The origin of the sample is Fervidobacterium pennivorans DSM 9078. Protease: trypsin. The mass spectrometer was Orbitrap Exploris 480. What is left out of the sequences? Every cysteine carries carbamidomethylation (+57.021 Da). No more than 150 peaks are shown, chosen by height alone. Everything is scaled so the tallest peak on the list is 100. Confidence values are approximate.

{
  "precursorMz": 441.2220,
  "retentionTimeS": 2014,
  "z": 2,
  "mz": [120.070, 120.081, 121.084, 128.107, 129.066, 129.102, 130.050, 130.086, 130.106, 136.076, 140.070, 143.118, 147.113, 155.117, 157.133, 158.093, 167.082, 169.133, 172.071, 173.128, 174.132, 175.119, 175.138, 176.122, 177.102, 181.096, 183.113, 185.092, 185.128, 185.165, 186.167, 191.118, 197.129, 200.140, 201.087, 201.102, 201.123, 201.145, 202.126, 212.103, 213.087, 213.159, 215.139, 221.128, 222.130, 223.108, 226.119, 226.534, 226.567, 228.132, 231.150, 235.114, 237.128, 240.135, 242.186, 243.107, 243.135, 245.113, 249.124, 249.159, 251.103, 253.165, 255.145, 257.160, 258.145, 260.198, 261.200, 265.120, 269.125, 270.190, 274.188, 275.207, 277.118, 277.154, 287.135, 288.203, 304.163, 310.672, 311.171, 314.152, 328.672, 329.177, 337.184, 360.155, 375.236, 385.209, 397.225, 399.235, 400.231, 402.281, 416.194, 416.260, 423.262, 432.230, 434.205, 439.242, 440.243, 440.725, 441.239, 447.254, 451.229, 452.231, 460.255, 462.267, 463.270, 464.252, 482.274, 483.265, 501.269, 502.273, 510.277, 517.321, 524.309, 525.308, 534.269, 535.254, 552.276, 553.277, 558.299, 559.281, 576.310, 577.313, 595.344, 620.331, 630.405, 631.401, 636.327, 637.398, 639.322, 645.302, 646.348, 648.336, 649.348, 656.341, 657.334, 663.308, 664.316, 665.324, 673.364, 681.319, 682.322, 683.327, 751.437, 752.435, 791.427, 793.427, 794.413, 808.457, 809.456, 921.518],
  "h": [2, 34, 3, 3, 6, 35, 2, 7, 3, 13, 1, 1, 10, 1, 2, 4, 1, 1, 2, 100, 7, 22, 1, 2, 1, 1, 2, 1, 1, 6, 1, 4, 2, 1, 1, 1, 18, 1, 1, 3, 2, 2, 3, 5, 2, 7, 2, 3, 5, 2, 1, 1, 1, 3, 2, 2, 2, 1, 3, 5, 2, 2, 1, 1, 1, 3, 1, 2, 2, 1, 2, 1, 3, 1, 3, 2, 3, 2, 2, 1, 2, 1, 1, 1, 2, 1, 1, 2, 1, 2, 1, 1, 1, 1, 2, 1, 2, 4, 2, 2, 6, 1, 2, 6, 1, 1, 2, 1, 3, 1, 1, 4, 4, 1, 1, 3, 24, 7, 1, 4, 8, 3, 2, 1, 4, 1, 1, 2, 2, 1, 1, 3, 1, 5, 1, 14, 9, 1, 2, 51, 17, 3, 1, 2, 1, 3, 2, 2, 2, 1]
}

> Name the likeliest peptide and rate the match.
SLETFER, probability 0.99

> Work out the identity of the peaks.
173.128 a2, 681.319 y5, 120.081 imm F, 552.276 y4, 175.119 y1, 201.123 b2, 682.322 y5 isotope, 663.308 y5-H2O, 664.316 y5-H2O isotope, 174.132 a2 isotope, 553.277 y4 isotope, 451.229 y3, 221.128 TF-CO internal, 158.093 y1-NH3, 304.163 y2, 215.139 LE-CO internal, 535.254 y4-NH3, 287.135 y2-NH3, 249.124 TF internal, 121.084 imm F isotope, 683.327 y5 2nd isotope, 277.118 FE internal, 434.205 y3-NH3, 183.113 b2-H2O, 176.122 y1 isotope, 243.135 LE internal, 534.269 y4-H2O, 202.126 b2 isotope, 452.231 y3 isotope, 665.324 y5-H2O 2nd isotope
Likely interfering peptide: AGNLTYLK, charge 2, m/z 440.25; its peaks: 129.066 b2, 147.113 y1, 243.107 b3, 260.198 y2, 423.262 y3, 524.309 y4, 751.437 y6, 808.457 y7